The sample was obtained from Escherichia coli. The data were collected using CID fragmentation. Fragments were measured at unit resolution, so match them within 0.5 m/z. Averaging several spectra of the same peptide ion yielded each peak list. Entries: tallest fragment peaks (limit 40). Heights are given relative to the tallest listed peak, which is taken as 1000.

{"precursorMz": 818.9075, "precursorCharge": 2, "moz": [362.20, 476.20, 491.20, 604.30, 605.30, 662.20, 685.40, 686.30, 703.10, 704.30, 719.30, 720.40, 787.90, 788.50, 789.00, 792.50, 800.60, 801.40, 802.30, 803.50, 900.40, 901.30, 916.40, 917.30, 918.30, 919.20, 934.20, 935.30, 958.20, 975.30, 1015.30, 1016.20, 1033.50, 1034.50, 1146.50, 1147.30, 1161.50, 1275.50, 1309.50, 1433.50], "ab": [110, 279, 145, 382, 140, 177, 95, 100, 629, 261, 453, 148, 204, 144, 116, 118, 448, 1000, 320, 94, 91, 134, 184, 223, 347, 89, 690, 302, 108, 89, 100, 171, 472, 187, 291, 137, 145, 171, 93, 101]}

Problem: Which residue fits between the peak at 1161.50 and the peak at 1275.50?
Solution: The match is asparagine (N): gap 114.00, residue mass 114.04.

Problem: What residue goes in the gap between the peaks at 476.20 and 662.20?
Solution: With a residue mass of 186.08, tryptophan (W) matches the gap of 186.00.

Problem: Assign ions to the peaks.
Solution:
- 362.20: y4
- 476.20: y5
- 662.20: y6
- 719.30: y7
- 934.20: y9
- 1033.50: y10
- 1146.50: y11
- 1309.50: y12
- 491.20: b5
- 604.30: b6
- 703.10: b7
- 918.30: b9
- 975.30: b10
- 1161.50: b11
- 1275.50: b12
- 1433.50: b14
- 916.40: y9-18
- 917.30: y9-17
- 685.40: b7-18
- 686.30: b7-17
- 900.40: b9-18
- 901.30: b9-17
- 605.30: b6 13C
- 720.40: y7 13C
- 919.20: b9 13C
- 935.30: y9 13C
- 1034.50: y10 13C
- 1147.30: y11 13C

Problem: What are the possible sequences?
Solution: {"GAQAYLVNTGWNGTGK": "99%"}

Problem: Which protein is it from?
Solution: Phosphoenolpyruvate carboxykinase (ATP) (pckA, P22259), residues 433 to 448.

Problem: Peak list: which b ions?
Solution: b5, b6, b7, b9, b10, b11, b12 and b14.

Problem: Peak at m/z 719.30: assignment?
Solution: m/z 719.30 is y7: the last 7 residues (GWNGTGK), charge 1+.